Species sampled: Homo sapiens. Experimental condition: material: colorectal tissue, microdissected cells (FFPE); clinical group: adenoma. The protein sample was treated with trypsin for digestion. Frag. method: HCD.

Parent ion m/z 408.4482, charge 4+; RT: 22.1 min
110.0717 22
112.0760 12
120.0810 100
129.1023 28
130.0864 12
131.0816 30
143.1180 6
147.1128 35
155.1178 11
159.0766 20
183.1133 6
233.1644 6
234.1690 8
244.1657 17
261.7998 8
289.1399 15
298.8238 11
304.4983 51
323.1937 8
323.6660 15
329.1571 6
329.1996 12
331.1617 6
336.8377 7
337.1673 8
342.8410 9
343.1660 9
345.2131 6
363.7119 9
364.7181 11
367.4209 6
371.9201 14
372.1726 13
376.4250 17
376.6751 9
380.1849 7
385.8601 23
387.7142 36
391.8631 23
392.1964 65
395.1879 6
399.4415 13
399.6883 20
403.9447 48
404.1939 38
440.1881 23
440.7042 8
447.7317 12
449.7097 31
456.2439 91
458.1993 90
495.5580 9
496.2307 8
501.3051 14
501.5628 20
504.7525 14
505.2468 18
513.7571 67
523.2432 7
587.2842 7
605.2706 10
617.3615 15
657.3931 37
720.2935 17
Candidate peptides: {"ERGDFN(deam)HERGERK": 0.99}
Formula: C66H103N25O24
Calculated mass: 1629.7608 Da
Mass error: +1.8 ppm
Bonds covered: 6 of 12
Protein: Sodium/potassium-transporting ATPase subunit beta-1 (ATP1B1, P05026)
Residues: 135-147
Precursor neutral mass: 1629.764 Da
Order taken from the database: E1-D4, R9-R12
Interpreted peaks: imm F at 120.0810, y7++ at 456.2439, b4 at 458.1993, y8++ at 513.7571, y7+++ at 304.4983, parent-H2O++++ at 403.9447, parent-NH3++++ at 404.1939, y6++ at 387.7142, y1 at 147.1128, y1-H2O at 129.1023, b4-H2O at 440.1881, y9+++ at 391.8631, imm H at 110.0717, y8-NH3++ at 505.2468, b6 at 720.2935, y8-H2O++ at 504.7525, y7-NH3++ at 447.7317, y1-NH3 at 130.0864, b5 at 605.2706, y8+++ at 342.8410, b12+++ at 495.5580, y5++ at 323.1937, internal-RGD at 329.1571